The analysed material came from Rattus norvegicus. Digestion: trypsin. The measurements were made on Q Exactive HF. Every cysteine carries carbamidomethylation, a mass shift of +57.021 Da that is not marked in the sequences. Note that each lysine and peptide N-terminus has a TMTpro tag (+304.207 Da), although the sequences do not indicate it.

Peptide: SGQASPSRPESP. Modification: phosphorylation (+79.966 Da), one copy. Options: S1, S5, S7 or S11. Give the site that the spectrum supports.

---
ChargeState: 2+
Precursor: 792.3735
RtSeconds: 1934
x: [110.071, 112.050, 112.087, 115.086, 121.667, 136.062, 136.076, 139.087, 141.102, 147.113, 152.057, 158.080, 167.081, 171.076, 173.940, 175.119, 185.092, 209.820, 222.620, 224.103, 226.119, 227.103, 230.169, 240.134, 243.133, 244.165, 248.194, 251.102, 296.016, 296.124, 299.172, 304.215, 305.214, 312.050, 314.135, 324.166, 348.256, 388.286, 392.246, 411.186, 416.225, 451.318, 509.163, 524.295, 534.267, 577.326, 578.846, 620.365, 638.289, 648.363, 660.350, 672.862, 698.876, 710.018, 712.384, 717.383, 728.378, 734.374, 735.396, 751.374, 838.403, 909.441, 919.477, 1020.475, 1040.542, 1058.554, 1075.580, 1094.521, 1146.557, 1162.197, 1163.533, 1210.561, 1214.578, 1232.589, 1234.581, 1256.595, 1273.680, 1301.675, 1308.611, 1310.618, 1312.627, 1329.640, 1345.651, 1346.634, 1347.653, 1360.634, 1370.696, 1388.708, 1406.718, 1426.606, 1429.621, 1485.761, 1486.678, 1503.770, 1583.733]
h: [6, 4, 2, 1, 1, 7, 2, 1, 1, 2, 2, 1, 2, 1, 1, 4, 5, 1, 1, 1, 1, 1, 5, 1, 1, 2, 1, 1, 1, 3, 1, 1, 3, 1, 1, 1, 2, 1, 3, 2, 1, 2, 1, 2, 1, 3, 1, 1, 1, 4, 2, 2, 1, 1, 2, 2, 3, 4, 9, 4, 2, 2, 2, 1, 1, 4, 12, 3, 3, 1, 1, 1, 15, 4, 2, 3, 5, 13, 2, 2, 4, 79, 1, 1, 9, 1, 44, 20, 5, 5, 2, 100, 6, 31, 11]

Ion(s) b7+ at 919.477, b8+ at 1075.580 and b10+ at 1301.675: match for S11, no match for S7. Agreement with b5+ at 735.396, b8+ at 1075.580 and b10+ at 1301.675 is found for S11 but not for S5. S11 accounts for b5+ at 735.396, b8+ at 1075.580 and b10+ at 1301.675, which S1 cannot do. Site assignment: S11 (SGQASPSRPES(ph)P).

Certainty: high
Fragment ions: 509.163 = y4+, 392.246 = b1+ +S, 577.326 = b3+ +GQ, 648.363 = b4+ +A, 735.396 = b5+ +S, 919.477 = b7+ +PS, 1075.580 = b8+ +R, 1301.675 = b10+ +PE, 185.092 = y2-H3PO4+, 314.135 = y3-H3PO4+, 411.186 = y4-H3PO4+, 751.374 = y7-H3PO4+, 838.403 = y8-H3PO4+, 909.441 = y9-H3PO4+, 1094.521 = y11-H3PO4+, 717.383 = b5-H2O+, 1058.554 = b8-NH3+, 1370.696 = b11-H3PO4+, 620.365 = a4+, 1273.680 = a10+, 1583.733 = precursor+, 112.087 = imm(R-NH3), 305.214 = tag ion